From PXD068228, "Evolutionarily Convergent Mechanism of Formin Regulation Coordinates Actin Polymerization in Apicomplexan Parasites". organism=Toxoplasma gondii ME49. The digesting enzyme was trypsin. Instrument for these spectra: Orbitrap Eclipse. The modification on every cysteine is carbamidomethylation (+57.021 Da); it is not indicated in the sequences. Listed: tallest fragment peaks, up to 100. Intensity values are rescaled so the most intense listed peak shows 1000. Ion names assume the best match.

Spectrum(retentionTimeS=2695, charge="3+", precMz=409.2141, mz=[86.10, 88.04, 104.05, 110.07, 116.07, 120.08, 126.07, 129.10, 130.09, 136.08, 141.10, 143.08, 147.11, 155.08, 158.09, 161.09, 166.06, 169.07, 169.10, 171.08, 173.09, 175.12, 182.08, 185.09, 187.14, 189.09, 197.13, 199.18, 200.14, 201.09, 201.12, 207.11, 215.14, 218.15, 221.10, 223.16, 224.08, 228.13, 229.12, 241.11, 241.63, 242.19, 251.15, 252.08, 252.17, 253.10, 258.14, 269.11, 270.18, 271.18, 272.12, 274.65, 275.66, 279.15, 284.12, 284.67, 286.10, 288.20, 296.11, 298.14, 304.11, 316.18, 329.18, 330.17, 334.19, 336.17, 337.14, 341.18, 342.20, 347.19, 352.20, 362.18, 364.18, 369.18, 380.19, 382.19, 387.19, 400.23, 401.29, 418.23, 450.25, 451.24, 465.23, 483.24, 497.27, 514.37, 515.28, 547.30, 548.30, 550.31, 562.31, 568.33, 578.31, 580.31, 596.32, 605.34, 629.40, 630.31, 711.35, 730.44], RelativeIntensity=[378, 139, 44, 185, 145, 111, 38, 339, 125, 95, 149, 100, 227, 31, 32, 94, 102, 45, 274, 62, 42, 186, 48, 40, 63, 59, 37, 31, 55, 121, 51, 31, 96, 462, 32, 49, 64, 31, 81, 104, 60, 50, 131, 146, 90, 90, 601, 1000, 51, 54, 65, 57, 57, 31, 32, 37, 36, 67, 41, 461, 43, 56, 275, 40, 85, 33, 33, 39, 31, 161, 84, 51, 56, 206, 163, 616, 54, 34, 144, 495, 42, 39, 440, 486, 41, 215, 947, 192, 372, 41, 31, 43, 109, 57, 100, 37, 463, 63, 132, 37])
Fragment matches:
Imm-L/I	86.10
Imm-D	88.04
Imm-M	104.05
Imm-H	110.07
y1-H2O+	129.10
y1-NH3+	130.09
int. PA-CO	141.10
y1+	147.11
int. PA	169.10
int. AE-CO	173.09
int. LT-CO	187.14
int. LT-H2O	197.13
y2-H2O+	200.14
int. AE	201.09
y2-NH3+	201.12
int. LT	215.14
y2+	218.15
int. HL-CO	223.16
int. LD	229.12
a2+	241.11
int. HL	251.15
y5++	258.14
b2+	269.11
int. AEA	272.12
int. DPA	284.12
int. PAE	298.14
y3-H2O+	329.18
y3-NH3+	330.17
int. HLT-H2O	334.19
y3+	347.19
int. HLT	352.20
b3-H2O+	364.18
int. PAEA	369.18
b3+	382.19
y4+	418.23
b4-H2O+	465.23
b4+	483.24
y5-H2O+	497.27
y5+	515.28
a5+	568.33
b5-H2O+	578.31
b5+	596.32
y6+	630.31
b6+	711.35
Ranked matches:
- MHLTLDPAEAK (0.99)
Formula: C53H88N14O17S
Error: +2.6 ppm
Intensity explained: 69%
Bond coverage: 9 of 10
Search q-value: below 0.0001
Source protein: Uncharacterized protein (TGME49_312420, S8EY22)
Protein's organism: Toxoplasma gondii
Residues the ladder does not order: M1-H2